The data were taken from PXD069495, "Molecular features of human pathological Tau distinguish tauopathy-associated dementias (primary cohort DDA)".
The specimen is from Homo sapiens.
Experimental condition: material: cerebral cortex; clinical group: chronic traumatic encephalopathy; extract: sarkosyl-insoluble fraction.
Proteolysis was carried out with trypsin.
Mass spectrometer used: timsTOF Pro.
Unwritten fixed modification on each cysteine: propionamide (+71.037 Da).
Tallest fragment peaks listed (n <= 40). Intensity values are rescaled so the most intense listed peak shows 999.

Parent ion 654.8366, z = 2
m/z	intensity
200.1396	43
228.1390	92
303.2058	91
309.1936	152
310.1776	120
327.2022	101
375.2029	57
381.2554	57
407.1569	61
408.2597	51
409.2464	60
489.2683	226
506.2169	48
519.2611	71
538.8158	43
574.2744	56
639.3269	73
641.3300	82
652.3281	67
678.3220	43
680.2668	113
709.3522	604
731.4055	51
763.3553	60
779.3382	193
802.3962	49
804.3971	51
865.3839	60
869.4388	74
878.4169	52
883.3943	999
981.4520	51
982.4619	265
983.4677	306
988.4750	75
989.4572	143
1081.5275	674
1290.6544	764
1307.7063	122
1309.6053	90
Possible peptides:
  QVVVCGYGEVGK: 0.99
Modifications: only the fixed ones | Elemental formula: C57H93N15O18S | Precursor mass error: +3.3 ppm | Intensity explained: 63% | Bond coverage: 7 of 11 | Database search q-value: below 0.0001 | Measured neutral mass: 1307.659 Da
Fragment ions:
200.1396: a2
303.2058: y3
309.1936: b3-H2O
310.1776: b3-NH3
327.2022: b3
407.1569: internal-GYGE
408.2597: b4-H2O
409.2464: b4-NH3
489.2683: y5
639.3269: b6-H2O
652.3281: y6
709.3522: y7
802.3962: b7-H2O
865.3839: y8-H2O
883.3943: y8
982.4619: y9
983.4677: y9 13C
1081.5275: y10